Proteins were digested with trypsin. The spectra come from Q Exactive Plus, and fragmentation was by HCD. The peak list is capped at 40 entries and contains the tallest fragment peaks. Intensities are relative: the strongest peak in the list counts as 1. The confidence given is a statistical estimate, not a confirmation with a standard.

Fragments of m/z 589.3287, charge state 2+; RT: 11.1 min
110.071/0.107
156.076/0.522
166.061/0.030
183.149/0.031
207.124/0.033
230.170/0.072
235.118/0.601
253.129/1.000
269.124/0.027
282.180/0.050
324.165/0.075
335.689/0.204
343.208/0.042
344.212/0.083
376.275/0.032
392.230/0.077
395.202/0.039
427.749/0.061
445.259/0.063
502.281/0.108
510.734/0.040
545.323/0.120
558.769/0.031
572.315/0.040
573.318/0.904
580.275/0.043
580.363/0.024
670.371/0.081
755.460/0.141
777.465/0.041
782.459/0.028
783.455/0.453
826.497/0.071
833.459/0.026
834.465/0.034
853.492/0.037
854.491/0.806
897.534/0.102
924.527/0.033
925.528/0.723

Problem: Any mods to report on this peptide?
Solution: Yes. Modification(s): a TMT 6/10/11-plex tag on the N-terminus.

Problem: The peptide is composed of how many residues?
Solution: 10 residues long.

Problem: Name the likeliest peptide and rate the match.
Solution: [TMT6plex]-NTGAPIAAPH - 99%

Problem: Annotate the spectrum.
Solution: {"156.08": "y1", "253.13": "y2", "324.17": "y3", "395.20": "y4", "344.21": "b1", "445.26": "b2", "502.28": "b3", "573.32": "b4", "670.37": "b5", "783.46": "b6", "854.49": "b7", "925.53": "b8", "235.12": "y2-H2O", "545.32": "a4", "755.46": "a6", "826.50": "a7", "897.53": "a8", "282.18": "int API", "110.07": "imm(H)", "230.17": "intact tag"}

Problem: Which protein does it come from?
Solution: Glucoamylase (CTHT_0002240, G0RZA2, Chaetomium thermophilum), residues 476 to 485.

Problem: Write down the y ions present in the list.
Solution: y1, y2, y3 and y4.